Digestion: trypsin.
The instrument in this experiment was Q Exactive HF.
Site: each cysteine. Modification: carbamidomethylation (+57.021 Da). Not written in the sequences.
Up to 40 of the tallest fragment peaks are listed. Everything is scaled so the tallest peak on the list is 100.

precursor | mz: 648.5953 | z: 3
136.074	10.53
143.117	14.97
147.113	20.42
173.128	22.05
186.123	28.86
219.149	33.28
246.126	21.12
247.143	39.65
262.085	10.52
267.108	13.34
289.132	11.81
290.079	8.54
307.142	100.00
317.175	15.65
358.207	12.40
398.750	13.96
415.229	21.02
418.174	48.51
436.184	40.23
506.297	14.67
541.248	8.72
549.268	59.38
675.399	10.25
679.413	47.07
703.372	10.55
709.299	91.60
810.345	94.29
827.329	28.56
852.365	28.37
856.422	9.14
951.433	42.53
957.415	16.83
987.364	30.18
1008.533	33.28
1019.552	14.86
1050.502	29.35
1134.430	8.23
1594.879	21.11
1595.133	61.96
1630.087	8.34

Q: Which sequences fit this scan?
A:
1. GSTWHEECFTCIECK, 99%

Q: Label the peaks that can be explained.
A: 147.113 -> y1 | 262.085 -> int TC | 267.108 -> int HE | 289.132 -> y2-18 | 290.079 -> int EC | 307.142 -> y2 | 418.174 -> y3-18 | 436.184 -> y3 | 549.268 -> y4 | 709.299 -> y5 | 810.345 -> y6 | 827.329 -> b7 | 957.415 -> y7 | 987.364 -> b8 | 1134.430 -> b9
Likely interfering peptide: VFVVCNYGPGGK/2 at m/z 648.82, with 247.143 -> b2 | 358.207 -> y4 | 415.229 -> y5 | 852.365 -> y8 | 951.433 -> y9 | 1050.502 -> y10